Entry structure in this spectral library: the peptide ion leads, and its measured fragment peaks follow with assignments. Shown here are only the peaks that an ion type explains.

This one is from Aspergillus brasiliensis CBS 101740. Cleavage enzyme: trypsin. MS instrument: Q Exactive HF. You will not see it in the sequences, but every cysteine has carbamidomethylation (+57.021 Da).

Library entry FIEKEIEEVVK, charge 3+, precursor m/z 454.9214
102.055: 5 = E immonium
120.081: 100 = F immonium
129.102: 49 = y1-H2O
130.086: 15 = y1-NH3
147.113: 22 = y1
173.128: 6 = y3^2+
215.138: 8 = internal-IE-CO
229.118: 4 = internal-EV
233.164: 31 = a2
243.134: 6 = internal-IE
246.181: 13 = y2
261.160: 5 = b2
474.293: 8 = y4
487.282: 7 = y8^2+
542.800: 4 = y9-H2O^2+
585.322: 4 = y5-H2O
603.331: 5 = y5
716.416: 8 = y6
827.453: 4 = y7-H2O
845.459: 8 = y7
ID confidence: very high

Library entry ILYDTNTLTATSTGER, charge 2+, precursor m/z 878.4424
136.076: 32 = Y immonium
175.119: 11 = y1
199.180: 66 = a2
216.099: 6 = internal-TN
227.175: 54 = b2
251.104: 6 = internal-YD-CO
279.097: 11 = internal-YD
361.182: 8 = y3
362.134: 6 = internal-YDT-H2O
380.145: 13 = internal-YDT
392.181: 10 = internal-LYD
549.260: 15 = y5
650.311: 28 = y6
721.349: 45 = y7
756.839: 10 = y14-NH3^2+
804.382: 11 = b7-NH3
821.407: 7 = b7
822.394: 100 = y8
935.471: 53 = y9
1018.514: 8 = b9-NH3
1036.527: 40 = y10
1132.552: 7 = y11-H2O
1150.571: 39 = y11
1251.614: 35 = y12
1349.617: 10 = y13-NH3
1366.651: 35 = y13
1512.665: 7 = y14-NH3
1513.672: 8 = y14-NH3 isotope
1529.708: 51 = y14
ID confidence: very high

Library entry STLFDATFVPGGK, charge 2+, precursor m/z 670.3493
120.081: 22 = F immonium
129.102: 11 = y1-H2O
161.093: 10 = a2
171.076: 8 = b2-H2O
189.087: 11 = b2
261.158: 6 = y3
284.162: 29 = b3-H2O
358.208: 100 = y4
457.276: 11 = y5
891.453: 10 = y9
1038.524: 10 = y10
ID confidence: very high

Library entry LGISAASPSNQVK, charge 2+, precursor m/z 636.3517
129.102: 25 = y1-H2O
171.112: 27 = b2
258.143: 25 = internal-GIS
672.366: 87 = y6
759.393: 59 = y7
830.435: 79 = y8
901.462: 24 = y9
988.489: 100 = y10
ID confidence: very high

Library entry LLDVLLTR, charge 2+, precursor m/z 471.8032
72.081: 12 = V immonium
86.097: 100 = L/I immonium
175.118: 13 = y1
199.180: 46 = a2
227.175: 15 = b2
276.166: 6 = y2
328.186: 6 = internal-LDV
342.200: 12 = b3
502.331: 12 = y4
601.398: 15 = y5
716.428: 45 = y6
ID confidence: very high